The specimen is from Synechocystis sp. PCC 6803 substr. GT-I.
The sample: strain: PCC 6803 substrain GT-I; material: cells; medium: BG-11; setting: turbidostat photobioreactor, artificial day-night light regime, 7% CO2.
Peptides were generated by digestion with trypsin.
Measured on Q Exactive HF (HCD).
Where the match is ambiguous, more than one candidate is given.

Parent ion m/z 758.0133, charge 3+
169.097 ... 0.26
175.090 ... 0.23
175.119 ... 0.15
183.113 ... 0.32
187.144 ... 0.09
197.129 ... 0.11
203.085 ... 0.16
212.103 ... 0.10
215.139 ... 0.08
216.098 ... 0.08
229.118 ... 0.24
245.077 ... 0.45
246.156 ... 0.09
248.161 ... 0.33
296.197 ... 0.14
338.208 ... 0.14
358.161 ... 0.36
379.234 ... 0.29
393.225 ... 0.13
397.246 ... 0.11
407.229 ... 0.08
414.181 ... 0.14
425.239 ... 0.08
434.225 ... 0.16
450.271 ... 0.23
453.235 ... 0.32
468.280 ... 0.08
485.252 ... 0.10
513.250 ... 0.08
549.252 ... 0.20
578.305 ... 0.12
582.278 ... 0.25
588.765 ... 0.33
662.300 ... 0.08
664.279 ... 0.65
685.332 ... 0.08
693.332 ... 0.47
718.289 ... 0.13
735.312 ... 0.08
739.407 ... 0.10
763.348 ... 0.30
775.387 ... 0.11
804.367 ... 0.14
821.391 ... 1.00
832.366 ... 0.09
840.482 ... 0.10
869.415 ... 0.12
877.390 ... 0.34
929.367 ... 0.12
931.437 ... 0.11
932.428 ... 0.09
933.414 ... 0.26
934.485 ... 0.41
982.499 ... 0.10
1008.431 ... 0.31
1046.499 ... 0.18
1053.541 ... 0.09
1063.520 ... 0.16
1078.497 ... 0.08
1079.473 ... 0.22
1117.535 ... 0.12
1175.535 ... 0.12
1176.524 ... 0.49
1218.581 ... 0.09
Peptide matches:
1. AMFNDGVLTFPAMNVN[Deamidated]DADTK | 0.99
Matched intensity: 35%
Backbone bonds with an ion: 12 of 20
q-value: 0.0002
Species: Synechocystis sp.
Matched peaks:
248.161	y2+
434.225	y4+
549.252	y5+
664.279	y6+
763.348	y7+
877.390	y8+
1008.431	y9+
1079.473	y10+
1176.524	y11+
588.765	y11++
662.300	y12++
203.085	b2+
735.312	b7+
718.289	b7-NH3+
931.437	b9-H2O+
932.428	b9-NH3+
1078.497	b10-H2O+
175.090	a2+
414.181	int(PAMN)
513.250	int(PAMNV)